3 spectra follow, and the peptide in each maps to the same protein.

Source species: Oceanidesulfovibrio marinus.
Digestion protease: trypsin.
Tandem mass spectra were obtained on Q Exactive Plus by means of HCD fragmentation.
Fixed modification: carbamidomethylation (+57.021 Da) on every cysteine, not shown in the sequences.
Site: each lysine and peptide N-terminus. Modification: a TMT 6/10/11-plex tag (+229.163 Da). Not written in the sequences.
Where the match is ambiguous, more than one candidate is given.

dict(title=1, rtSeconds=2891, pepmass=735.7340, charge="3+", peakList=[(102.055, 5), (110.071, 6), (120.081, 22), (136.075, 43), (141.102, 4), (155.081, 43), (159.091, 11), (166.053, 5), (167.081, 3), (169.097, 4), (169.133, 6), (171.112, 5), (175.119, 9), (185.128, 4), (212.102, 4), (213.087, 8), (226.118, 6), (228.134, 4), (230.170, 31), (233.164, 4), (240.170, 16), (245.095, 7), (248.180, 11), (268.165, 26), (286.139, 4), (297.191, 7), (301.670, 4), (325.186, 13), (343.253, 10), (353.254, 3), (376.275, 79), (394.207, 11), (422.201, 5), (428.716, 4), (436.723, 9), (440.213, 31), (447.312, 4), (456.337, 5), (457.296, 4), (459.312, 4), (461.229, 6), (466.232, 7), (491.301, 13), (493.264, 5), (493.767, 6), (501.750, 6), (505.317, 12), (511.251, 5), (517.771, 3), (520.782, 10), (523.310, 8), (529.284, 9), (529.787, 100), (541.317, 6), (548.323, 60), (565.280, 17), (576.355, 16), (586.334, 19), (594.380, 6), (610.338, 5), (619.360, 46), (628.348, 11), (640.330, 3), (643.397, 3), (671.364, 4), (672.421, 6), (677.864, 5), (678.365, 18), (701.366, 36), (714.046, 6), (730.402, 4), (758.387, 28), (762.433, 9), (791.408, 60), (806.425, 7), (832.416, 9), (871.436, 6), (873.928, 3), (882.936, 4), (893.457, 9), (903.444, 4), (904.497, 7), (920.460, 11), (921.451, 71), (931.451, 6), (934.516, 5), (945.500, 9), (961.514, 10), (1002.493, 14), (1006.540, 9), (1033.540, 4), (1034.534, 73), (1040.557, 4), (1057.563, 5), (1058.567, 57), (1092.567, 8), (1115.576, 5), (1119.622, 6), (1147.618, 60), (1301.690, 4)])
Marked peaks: 376.275 -> y1, 491.301 -> y2, 548.323 -> y3, 619.360 -> y4, 791.408 -> y6, 904.497 -> y7, 961.514 -> y8, 1058.567 -> y9, 529.787 -> y9++, 343.253 -> b1, 457.296 -> b2, 586.334 -> b3, 701.366 -> b4, 758.387 -> b5, 921.451 -> b6, 1034.534 -> b7, 1147.618 -> b8, 1301.690 -> b10, 301.670 -> y4-NH3++, 1040.557 -> y9-H2O, 520.782 -> y9-H2O++, 903.444 -> b6-H2O, 893.457 -> a6, 1006.540 -> a7, 1119.622 -> a8, 155.081 -> int(PG), 171.112 -> int(GL), 228.134 -> int(GLG), 268.165 -> int(LPG), 286.139 -> int(LGD), 325.186 -> int(PGLG), 440.213 -> int(PGLGD), 511.251 -> int(PGLGDA), 102.055 -> immonium E, 136.075 -> immonium Y, 230.170 -> tag ion
Possible identities: {"LNEN(deam)GYILPGLGDAGDK": 0.99}

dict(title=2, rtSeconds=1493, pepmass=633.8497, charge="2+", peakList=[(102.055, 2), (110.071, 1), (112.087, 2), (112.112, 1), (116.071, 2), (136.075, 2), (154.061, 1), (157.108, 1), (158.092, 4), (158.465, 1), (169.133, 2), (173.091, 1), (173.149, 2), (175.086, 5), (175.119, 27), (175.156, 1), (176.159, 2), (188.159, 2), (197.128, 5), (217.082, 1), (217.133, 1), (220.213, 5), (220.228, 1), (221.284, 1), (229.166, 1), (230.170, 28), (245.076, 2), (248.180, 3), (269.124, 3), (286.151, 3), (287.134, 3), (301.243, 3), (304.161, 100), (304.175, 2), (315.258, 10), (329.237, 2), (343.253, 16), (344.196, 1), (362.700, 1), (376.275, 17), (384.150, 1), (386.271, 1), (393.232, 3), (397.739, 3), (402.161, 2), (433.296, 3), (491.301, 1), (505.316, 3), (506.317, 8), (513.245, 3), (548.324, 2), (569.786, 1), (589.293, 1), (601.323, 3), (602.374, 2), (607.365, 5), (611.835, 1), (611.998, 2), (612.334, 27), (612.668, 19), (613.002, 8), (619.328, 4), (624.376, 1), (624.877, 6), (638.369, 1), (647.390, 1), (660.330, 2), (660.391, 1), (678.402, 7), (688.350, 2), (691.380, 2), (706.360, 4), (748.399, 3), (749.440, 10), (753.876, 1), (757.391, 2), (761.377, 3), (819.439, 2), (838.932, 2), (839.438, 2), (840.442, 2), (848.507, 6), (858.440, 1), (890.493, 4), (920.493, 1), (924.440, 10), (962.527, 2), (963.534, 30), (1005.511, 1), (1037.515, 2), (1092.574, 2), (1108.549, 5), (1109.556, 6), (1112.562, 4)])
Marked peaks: 175.119 -> y1, 304.161 -> y2, 589.293 -> y5, 660.330 -> y6, 761.377 -> y7, 924.440 -> y8, 343.253 -> b1, 506.317 -> b2, 607.365 -> b3, 678.402 -> b4, 749.440 -> b5, 848.507 -> b6, 963.534 -> b7, 1092.574 -> b8, 157.108 -> y1-H2O, 158.092 -> y1-NH3, 286.151 -> y2-H2O, 287.134 -> y2-NH3, 402.161 -> y3-NH3, 660.391 -> b4-H2O, 315.258 -> a1, 173.091 -> int(TA), 217.082 -> int(DE-CO), 245.076 -> int(DE), 102.055 -> immonium E, 112.087 -> immonium R-NH3, 136.075 -> immonium Y, 230.170 -> tag ion
Possible identities: {"IYTAAVDER": 0.99}

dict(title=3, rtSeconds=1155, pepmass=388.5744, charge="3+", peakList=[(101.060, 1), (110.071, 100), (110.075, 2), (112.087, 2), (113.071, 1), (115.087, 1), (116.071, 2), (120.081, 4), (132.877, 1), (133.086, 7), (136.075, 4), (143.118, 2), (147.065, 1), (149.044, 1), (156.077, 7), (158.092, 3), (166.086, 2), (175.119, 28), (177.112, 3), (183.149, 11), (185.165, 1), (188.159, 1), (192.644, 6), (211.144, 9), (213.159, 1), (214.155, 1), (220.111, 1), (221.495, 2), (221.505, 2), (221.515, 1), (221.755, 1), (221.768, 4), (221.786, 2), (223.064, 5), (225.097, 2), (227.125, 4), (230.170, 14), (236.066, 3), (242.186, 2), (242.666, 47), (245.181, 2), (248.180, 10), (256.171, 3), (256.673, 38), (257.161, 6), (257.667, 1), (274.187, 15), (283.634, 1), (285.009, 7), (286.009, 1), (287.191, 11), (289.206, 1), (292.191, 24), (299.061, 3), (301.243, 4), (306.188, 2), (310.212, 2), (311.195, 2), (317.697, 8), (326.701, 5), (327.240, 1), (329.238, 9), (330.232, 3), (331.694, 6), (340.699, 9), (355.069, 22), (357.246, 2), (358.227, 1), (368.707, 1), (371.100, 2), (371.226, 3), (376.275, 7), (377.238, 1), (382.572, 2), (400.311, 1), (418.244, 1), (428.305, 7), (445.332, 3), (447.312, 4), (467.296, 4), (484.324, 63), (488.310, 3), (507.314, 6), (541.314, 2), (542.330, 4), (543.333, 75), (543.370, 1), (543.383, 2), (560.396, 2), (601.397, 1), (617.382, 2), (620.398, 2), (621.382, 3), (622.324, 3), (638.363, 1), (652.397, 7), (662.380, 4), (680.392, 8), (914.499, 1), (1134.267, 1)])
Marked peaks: 175.119 -> y1, 274.187 -> y2, 484.324 -> y4, 242.666 -> y4++, 621.382 -> y5, 311.195 -> y5++, 368.707 -> y6++, 418.244 -> y7++, 329.238 -> b1, 428.305 -> b2, 543.333 -> b3, 680.392 -> b4, 340.699 -> b4++, 158.092 -> y1-NH3, 257.161 -> y2-NH3, 467.296 -> y4-NH3, 662.380 -> b4-H2O, 331.694 -> b4-H2O++, 301.243 -> a1, 400.311 -> a2, 652.397 -> a4, 382.572 -> precursor-H2O+++, 183.149 -> int(PL-CO), 185.165 -> int(LV-CO), 211.144 -> int(PL), 213.159 -> int(LV), 310.212 -> int(PLV), 110.071 -> immonium H, 112.087 -> immonium R-NH3, 230.170 -> tag ion
Possible identities: {"VVDHPLVR": 0.99}

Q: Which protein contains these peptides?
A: Uracil phosphoribosyltransferase (upp, A0A6P1ZEZ9).

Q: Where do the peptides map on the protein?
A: VVDHPLVR (4-11), IYTAAVDER (177-185), LNENGYILPGLGDAGDK (186-202).

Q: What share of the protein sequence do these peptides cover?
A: The coverage comes to 34 of 207 residues, or 16%.